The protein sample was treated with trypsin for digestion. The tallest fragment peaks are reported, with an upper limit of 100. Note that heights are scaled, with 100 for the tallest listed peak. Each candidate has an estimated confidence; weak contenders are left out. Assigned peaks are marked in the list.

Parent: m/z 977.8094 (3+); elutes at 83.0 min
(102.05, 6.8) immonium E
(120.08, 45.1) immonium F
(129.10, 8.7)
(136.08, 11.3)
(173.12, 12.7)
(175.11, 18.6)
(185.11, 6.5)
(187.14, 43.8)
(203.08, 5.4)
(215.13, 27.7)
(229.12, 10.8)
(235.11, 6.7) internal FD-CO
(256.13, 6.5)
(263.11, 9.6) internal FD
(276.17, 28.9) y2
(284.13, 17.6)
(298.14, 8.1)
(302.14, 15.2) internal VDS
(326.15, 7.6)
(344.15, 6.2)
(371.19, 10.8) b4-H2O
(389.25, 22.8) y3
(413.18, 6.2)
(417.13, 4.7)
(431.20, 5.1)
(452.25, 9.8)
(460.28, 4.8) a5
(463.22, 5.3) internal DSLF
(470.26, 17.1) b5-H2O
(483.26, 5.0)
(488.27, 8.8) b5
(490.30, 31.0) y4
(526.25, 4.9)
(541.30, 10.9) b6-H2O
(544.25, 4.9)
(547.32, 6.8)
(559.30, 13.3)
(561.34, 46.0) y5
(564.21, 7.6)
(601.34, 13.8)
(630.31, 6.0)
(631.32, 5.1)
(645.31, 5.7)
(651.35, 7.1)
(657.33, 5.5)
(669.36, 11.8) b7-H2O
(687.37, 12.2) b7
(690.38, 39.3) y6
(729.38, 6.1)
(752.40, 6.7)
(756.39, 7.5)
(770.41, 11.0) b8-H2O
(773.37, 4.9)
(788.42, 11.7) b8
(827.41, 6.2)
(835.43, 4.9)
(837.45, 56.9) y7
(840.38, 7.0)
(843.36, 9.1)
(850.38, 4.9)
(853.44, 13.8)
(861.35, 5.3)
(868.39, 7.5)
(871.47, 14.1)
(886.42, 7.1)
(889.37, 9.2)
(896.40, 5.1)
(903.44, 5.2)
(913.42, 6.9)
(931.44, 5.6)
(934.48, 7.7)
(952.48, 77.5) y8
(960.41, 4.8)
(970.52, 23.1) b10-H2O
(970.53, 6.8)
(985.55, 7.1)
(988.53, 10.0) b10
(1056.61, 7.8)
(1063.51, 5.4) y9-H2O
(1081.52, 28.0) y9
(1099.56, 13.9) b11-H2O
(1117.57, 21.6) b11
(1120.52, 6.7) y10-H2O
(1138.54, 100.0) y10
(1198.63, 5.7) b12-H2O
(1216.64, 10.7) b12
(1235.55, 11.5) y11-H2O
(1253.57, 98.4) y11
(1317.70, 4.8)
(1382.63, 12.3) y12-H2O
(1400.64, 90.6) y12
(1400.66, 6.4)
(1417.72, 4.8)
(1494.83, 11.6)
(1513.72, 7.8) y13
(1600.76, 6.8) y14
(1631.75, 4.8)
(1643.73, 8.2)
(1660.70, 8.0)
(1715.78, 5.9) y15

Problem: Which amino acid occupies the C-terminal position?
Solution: R (arginine).

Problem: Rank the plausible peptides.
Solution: TLSSVAQTTVEVDSLFDGEDFEATITR
Probability: 0.99